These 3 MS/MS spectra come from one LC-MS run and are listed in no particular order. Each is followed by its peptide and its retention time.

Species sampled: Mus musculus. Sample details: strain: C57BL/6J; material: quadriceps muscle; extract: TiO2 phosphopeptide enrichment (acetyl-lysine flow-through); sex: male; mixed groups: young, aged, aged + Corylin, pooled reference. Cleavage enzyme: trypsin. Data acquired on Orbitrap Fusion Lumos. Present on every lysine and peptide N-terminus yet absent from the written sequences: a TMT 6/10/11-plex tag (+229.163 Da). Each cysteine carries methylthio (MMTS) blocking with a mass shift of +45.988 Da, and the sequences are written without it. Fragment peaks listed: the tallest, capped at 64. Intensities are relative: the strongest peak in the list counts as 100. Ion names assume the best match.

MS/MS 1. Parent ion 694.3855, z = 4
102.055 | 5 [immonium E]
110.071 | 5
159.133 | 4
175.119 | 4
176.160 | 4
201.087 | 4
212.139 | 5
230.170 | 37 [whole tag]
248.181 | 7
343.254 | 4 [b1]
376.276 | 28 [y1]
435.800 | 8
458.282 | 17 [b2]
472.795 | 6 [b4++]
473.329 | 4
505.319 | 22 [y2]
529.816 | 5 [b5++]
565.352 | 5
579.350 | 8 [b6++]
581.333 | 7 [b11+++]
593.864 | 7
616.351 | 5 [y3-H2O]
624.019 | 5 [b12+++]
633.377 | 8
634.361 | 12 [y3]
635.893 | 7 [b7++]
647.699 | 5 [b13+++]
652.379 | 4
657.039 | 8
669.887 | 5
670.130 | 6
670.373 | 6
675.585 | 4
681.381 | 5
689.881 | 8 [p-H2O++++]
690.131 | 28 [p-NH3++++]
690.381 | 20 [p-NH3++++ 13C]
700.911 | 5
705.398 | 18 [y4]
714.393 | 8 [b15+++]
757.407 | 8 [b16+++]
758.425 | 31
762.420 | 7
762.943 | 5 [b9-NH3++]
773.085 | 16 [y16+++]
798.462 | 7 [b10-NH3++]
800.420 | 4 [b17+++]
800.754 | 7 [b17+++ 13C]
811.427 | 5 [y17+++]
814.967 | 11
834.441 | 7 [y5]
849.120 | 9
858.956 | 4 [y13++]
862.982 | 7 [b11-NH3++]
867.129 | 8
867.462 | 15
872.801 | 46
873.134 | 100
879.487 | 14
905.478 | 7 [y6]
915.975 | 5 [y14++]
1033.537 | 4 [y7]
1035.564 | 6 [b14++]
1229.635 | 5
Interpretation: LDKENVLDRAEQAEAEQ(deam)K (prob. 99%)
RT: 56.4 min

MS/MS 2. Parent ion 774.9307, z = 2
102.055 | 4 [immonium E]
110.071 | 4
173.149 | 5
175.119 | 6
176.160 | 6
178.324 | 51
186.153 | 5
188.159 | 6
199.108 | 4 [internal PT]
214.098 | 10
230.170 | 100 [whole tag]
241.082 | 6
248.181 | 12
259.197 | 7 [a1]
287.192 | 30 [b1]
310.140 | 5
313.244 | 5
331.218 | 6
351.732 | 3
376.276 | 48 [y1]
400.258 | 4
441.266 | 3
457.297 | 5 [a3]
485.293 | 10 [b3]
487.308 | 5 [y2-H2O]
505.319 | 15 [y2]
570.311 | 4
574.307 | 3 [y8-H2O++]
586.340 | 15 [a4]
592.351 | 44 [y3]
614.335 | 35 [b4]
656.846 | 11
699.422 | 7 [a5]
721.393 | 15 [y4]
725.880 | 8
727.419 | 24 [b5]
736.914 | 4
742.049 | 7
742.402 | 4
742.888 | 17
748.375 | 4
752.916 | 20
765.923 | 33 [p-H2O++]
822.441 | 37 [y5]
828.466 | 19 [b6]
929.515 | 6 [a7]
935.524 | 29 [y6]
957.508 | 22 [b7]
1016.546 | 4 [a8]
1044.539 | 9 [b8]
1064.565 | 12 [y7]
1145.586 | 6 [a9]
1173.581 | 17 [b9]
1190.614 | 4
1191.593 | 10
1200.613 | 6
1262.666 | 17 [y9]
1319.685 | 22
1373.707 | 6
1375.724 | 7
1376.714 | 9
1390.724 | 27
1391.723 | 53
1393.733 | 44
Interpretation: GPTELTESQ(deam)K (prob. 99%)
RT: 35.5 min

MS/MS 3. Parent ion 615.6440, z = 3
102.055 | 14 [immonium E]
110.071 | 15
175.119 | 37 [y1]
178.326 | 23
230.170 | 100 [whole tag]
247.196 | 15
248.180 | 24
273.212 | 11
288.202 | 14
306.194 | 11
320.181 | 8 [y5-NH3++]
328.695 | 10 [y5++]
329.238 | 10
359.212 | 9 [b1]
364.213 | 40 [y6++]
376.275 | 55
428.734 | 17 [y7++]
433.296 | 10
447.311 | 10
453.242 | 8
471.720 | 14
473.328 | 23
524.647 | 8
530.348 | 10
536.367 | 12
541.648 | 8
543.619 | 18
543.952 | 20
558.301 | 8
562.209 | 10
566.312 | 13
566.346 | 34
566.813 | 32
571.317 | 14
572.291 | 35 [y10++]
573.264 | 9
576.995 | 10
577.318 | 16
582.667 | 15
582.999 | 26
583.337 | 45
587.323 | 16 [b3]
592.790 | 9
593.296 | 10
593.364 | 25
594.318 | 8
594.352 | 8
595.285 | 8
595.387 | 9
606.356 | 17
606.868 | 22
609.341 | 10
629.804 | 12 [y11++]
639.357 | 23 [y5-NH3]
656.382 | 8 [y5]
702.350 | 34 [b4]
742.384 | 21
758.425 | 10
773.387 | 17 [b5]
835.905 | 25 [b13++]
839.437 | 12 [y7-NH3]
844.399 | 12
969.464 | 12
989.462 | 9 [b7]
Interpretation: EVEDASEEAPLRDR (prob. 99%)
RT: 30.8 min